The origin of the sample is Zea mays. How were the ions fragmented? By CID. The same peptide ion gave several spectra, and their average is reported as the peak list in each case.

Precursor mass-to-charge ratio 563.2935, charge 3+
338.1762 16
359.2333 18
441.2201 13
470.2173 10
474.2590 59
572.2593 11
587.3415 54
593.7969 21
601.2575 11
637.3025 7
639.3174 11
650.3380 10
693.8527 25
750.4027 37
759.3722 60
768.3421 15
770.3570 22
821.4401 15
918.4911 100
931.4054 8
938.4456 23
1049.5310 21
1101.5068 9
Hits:
1. GLMSIHMPAYLDALR (prob. 99%)
Modified residues: none | Elemental formula: C75H122N20O20S2 | Calculated monoisotopic mass: 1686.8586 Da | Share of listed intensity explained: 87% | Bond coverage: 11 of 14
Assignments: 338.1762 -> int SIH; 359.2333 -> y3; 474.2590 -> y4; 587.3415 -> y5; 593.7969 -> y10^2+; 639.3174 -> b6; 650.3380 -> y11^2+; 693.8527 -> y12^2+; 750.4027 -> y6; 759.3722 -> y13^2+; 770.3570 -> b7; 821.4401 -> y7; 918.4911 -> y8; 938.4456 -> b9; 1049.5310 -> y9; 1101.5068 -> b10